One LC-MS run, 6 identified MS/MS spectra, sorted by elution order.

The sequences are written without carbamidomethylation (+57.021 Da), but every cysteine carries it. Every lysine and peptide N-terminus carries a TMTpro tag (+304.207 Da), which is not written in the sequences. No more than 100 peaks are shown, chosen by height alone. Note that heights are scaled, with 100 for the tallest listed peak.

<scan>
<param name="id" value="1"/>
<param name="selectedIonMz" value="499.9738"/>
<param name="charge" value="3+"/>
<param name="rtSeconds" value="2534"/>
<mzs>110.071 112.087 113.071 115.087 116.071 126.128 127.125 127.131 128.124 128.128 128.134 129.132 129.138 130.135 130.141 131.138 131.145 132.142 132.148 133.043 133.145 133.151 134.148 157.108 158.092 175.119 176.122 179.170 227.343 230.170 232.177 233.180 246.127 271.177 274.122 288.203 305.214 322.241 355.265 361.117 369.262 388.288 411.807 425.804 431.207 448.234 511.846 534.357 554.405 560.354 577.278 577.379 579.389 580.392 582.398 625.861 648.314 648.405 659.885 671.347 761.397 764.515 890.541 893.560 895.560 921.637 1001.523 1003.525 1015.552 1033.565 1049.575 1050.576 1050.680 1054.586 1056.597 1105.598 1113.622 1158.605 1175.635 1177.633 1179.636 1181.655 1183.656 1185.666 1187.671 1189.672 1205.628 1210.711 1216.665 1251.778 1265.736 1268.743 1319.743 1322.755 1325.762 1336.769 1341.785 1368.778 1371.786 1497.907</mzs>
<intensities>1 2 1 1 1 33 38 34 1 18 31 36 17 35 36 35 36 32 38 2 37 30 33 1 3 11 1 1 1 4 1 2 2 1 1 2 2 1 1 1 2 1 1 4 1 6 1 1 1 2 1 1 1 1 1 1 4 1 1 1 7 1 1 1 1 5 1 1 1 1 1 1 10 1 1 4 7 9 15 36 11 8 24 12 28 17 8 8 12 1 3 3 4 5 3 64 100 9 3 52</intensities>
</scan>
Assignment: KLAECIR (confidence 90%)
Error: +0.1 ppm
Ion assignments:
112.09 → imm. R-NH3
126.13 → reporter
127.13 → reporter
127.13 → reporter
128.12 → reporter
128.13 → reporter
128.13 → reporter
129.13 → reporter
129.14 → reporter
130.14 → reporter
130.14 → reporter
131.14 → reporter
131.15 → reporter
132.14 → reporter
132.15 → reporter
133.04 → imm. C(cam)
133.15 → reporter
133.15 → reporter
134.15 → reporter
157.11 → y1-H2O
158.09 → y1-NH3
175.12 → y1
176.12 → y1 isotope
271.18 → y2-NH3
288.20 → y2
305.21 → whole tag
369.26 → b1^2
425.80 → b2^2
431.21 → y3-NH3
448.23 → y3
577.28 → y4
648.31 → y5
761.40 → y6
921.64 → b3
1050.68 → b4
1210.71 → b5
1497.91 → parent

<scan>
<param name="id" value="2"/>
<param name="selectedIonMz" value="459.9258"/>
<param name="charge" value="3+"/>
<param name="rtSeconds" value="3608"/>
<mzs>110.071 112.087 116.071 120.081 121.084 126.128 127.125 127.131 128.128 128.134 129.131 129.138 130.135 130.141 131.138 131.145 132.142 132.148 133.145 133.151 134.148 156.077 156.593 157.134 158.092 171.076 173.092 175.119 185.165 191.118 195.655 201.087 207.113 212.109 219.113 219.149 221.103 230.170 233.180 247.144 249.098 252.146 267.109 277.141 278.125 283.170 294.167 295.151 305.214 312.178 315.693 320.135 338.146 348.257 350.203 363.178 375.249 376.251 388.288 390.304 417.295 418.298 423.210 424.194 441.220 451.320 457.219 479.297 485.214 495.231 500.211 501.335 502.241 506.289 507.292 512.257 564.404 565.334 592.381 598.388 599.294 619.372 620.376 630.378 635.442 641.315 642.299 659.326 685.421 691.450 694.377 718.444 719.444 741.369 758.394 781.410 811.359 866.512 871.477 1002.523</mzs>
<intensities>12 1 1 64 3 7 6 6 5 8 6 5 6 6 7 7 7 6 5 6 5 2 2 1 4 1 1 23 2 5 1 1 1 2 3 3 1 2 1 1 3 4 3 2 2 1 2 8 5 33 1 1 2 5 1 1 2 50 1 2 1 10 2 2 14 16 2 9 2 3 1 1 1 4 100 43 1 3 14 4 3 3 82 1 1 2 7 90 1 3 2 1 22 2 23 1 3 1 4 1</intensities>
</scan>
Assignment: AMLVFAEHR (confidence 99%)
Error: -0.3 ppm
Ion assignments:
110.07 → imm. H
112.09 → imm. R-NH3
120.08 → imm. F
121.08 → imm. F isotope
126.13 → reporter
127.13 → reporter
127.13 → reporter
128.13 → reporter
128.13 → reporter
129.13 → reporter
129.14 → reporter
130.14 → reporter
130.14 → reporter
131.14 → reporter
131.15 → reporter
132.14 → reporter
132.15 → reporter
133.15 → reporter
133.15 → reporter
134.15 → reporter
156.59 → y2^2
158.09 → y1-NH3
173.09 → AE-CO internal
175.12 → y1
191.12 → FA-CO internal
201.09 → AE internal
212.11 → y3-H2O^2
219.11 → FA internal
219.15 → VF-CO internal
247.14 → VF internal
249.10 → EH-H2O internal
267.11 → EH internal
294.17 → y2-H2O
295.15 → y2-NH3
305.21 → whole tag
312.18 → y2
320.14 → AEH-H2O internal
338.15 → AEH internal
348.26 → a1
376.25 → b1
423.21 → y3-H2O
424.19 → y3-NH3
441.22 → y3
479.30 → a2
485.21 → FAEH internal
495.23 → y4-NH3
507.29 → b2
512.26 → y4
592.38 → a3
620.38 → b3
641.32 → y5-H2O
642.30 → y5-NH3
659.33 → y5
691.45 → a4
719.44 → b4
741.37 → y6-NH3
758.39 → y6
866.51 → b5
871.48 → y7
1002.52 → y8

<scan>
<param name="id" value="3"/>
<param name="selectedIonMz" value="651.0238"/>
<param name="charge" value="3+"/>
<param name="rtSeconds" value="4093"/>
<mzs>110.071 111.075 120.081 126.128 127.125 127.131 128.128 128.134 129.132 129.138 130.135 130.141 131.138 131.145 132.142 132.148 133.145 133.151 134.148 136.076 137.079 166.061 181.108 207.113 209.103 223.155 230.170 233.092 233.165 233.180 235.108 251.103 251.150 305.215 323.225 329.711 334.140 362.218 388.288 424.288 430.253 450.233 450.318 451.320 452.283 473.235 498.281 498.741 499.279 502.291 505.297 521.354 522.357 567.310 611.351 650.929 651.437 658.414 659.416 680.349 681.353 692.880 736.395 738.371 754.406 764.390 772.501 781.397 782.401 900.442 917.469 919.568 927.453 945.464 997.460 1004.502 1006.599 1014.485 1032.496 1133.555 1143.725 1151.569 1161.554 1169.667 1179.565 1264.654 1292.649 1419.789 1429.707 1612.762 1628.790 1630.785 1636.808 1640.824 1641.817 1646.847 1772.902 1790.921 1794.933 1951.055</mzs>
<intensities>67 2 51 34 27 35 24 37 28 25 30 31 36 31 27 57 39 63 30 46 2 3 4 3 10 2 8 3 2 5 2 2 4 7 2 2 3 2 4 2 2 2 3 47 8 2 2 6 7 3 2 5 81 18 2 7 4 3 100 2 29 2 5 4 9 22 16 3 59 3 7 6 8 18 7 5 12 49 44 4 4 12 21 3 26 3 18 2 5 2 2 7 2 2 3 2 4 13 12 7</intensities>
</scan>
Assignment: FDNTYSFIHAK (confidence 99%)
Error: -0.0 ppm
Ion assignments:
110.07 → imm. H
111.08 → imm. H isotope
120.08 → imm. F
126.13 → reporter
127.13 → reporter
127.13 → reporter
128.13 → reporter
128.13 → reporter
129.13 → reporter
129.14 → reporter
130.14 → reporter
130.14 → reporter
131.14 → reporter
131.15 → reporter
132.14 → reporter
132.15 → reporter
133.15 → reporter
133.15 → reporter
134.15 → reporter
136.08 → imm. Y
137.08 → imm. Y isotope
181.11 → HA-CO internal
207.11 → SF-CO internal
209.10 → HA internal
223.16 → IH-CO internal
233.09 → YS-H2O internal
235.11 → SF internal
251.10 → YS internal
251.15 → IH internal
305.22 → whole tag
424.29 → a1
451.32 → y1
452.28 → b1
522.36 → y2
567.31 → b2
659.42 → y3
681.35 → b3
692.88 → y9^2
754.41 → a4
764.39 → b4-H2O
772.50 → y4
782.40 → b4
917.47 → a5
919.57 → y5
927.45 → b5-H2O
945.46 → b5
1004.50 → a6
1006.60 → y6
1014.49 → b6-H2O
1032.50 → b6
1151.57 → a7
1161.55 → b7-H2O
1169.67 → y7
1179.57 → b7
1264.65 → a8
1292.65 → b8
1429.71 → b9
1951.06 → parent

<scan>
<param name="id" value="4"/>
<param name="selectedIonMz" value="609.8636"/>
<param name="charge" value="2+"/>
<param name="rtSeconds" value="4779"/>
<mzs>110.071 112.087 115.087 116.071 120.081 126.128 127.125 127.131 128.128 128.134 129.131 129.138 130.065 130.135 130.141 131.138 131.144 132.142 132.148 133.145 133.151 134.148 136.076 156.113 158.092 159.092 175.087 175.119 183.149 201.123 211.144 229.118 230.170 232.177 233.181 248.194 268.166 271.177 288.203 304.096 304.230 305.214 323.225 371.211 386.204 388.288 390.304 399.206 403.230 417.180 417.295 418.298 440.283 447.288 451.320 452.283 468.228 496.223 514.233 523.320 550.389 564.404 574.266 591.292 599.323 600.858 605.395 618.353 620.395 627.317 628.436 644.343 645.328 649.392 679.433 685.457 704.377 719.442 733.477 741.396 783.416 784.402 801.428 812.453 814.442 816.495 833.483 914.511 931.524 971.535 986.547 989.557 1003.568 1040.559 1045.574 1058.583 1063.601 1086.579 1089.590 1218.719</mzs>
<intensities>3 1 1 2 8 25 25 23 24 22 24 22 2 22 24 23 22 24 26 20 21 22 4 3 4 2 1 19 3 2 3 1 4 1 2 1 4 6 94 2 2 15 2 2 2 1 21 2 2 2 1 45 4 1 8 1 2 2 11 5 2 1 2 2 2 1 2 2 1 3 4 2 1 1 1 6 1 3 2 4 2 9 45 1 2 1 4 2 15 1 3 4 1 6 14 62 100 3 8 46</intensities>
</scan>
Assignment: IPLGMDLR (confidence 99%)
Error: -0.0 ppm
Ion assignments:
112.09 → imm. R-NH3
126.13 → reporter
127.13 → reporter
127.13 → reporter
128.13 → reporter
128.13 → reporter
129.13 → reporter
129.14 → reporter
130.14 → reporter
130.14 → reporter
131.14 → reporter
131.14 → reporter
132.14 → reporter
132.15 → reporter
133.15 → reporter
133.15 → reporter
134.15 → reporter
158.09 → y1-NH3
175.12 → y1
183.15 → PL-CO internal
201.12 → DL-CO internal
211.14 → PL internal
229.12 → DL internal
268.17 → PLG internal
271.18 → y2-NH3
288.20 → y2
304.10 → GMD internal
305.21 → whole tag
386.20 → y3-NH3
390.30 → a1
399.21 → PLGM internal
403.23 → y3
417.18 → LGMD internal
418.30 → b1
514.23 → PLGMD internal
574.27 → y5-NH3
591.29 → y5
600.86 → parent-H2O^2
627.32 → PLGMDL internal
628.44 → b3
685.46 → b4
704.38 → y6
783.42 → y7-H2O
784.40 → y7-NH3
801.43 → y7
816.50 → b5
931.52 → b6
1218.72 → parent

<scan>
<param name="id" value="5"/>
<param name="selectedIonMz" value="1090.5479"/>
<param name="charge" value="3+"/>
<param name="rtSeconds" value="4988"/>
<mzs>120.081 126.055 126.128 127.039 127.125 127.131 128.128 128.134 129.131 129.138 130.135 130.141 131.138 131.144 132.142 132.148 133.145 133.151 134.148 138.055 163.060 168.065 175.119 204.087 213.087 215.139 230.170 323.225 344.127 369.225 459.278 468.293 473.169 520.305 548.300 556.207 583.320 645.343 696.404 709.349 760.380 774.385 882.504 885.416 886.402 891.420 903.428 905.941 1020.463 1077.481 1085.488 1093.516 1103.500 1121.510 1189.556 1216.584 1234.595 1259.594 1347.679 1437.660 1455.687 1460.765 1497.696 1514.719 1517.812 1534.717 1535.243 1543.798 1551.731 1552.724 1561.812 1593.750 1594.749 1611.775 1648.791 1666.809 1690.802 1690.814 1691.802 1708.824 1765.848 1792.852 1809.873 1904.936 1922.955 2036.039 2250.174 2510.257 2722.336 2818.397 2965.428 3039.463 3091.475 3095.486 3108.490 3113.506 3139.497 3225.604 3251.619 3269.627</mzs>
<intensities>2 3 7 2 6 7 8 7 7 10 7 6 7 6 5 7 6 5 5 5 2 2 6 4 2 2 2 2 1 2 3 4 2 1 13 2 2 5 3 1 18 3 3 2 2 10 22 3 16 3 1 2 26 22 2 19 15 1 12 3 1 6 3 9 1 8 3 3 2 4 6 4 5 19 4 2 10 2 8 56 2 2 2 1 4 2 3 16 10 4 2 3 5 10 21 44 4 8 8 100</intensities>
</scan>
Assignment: GGEPDMETLILTPPPGTAGLDEEGEAGRR (confidence 99%)
Error: +0.4 ppm
Ion assignments:
126.13 → reporter
127.13 → reporter
127.13 → reporter
128.13 → reporter
128.13 → reporter
129.13 → reporter
129.14 → reporter
130.14 → reporter
130.14 → reporter
131.14 → reporter
131.14 → reporter
132.14 → reporter
132.15 → reporter
133.15 → reporter
133.15 → reporter
134.15 → reporter
175.12 → y1
213.09 → PD internal
215.14 → TL internal
344.13 → PDM internal
459.28 → y4
473.17 → EPDM internal
520.31 → a3
548.30 → b3
760.38 → b5
774.39 → y7
885.42 → y8-H2O
886.40 → y8-NH3
891.42 → b6
903.43 → y8
1020.46 → b7
1093.52 → a8
1103.50 → b8-H2O
1121.51 → b8
1216.58 → b9-H2O
1234.60 → b9
1259.59 → y12
1347.68 → b10
1460.77 → b11
1497.70 → y15-NH3
1514.72 → y15
1543.80 → b12-H2O
1561.81 → b12
1593.75 → y16-H2O
1594.75 → y16-NH3
1611.78 → y16
1690.81 → y17-H2O
1708.82 → y17
1792.85 → y18-NH3
1809.87 → y18
1904.94 → y19-H2O
1922.96 → y19
2036.04 → y20
2250.17 → y22
2510.26 → y24
2722.34 → y26
3269.63 → parent

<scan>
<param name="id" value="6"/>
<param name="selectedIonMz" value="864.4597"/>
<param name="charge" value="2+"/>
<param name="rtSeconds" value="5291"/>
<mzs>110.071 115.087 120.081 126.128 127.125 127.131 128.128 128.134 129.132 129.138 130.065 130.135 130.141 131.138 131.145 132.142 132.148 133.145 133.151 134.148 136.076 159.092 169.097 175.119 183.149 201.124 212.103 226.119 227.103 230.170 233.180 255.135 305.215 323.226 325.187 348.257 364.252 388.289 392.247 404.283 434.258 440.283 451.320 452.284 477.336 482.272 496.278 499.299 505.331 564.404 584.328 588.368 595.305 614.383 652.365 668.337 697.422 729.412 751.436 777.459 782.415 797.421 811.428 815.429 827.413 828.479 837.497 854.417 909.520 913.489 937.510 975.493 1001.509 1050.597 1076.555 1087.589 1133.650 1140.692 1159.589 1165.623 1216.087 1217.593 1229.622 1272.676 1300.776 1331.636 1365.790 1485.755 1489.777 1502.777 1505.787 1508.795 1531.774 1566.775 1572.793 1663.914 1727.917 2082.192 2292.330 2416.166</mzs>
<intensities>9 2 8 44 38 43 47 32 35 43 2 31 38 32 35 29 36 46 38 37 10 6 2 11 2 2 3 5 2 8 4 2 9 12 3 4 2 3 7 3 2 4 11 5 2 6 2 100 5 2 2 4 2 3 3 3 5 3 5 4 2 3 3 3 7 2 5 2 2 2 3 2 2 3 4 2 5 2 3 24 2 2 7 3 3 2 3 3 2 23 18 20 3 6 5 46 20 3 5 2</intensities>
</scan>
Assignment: SLM[+15.9949]YWLDPNLR (confidence 99%)
Error: +0.7 ppm
Ion assignments:
126.13 → reporter
127.13 → reporter
127.13 → reporter
128.13 → reporter
128.13 → reporter
129.13 → reporter
129.14 → reporter
130.14 → reporter
130.14 → reporter
131.14 → reporter
131.15 → reporter
132.14 → reporter
132.15 → reporter
133.15 → reporter
133.15 → reporter
134.15 → reporter
136.08 → imm. Y
159.09 → imm. W
175.12 → y1
305.22 → whole tag
325.19 → PNL internal
364.25 → a1
392.25 → b1
477.34 → a2
482.27 → y4-NH3
499.30 → y4
505.33 → b2
588.37 → b3-CH4SO
652.37 → b3
751.44 → b4-CH4SO
797.42 → b4-H2O
815.43 → b4
913.49 → y7
937.51 → b5-CH4SO
1001.51 → b5
1050.60 → b6-CH4SO
1076.56 → y8
1159.59 → y9-CH4SO
1165.62 → b7-CH4SO
1229.62 → b7
1272.68 → y10-CH4SO
1727.92 → parent

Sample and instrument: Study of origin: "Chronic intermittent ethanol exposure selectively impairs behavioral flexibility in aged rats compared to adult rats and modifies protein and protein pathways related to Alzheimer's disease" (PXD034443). Sample origin: Rattus norvegicus. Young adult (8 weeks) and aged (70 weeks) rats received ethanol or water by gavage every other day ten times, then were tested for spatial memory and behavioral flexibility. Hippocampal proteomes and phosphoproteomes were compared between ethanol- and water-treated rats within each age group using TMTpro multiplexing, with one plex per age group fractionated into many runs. Proteolysis was carried out with trypsin. MS/MS acquired on Q Exactive HF.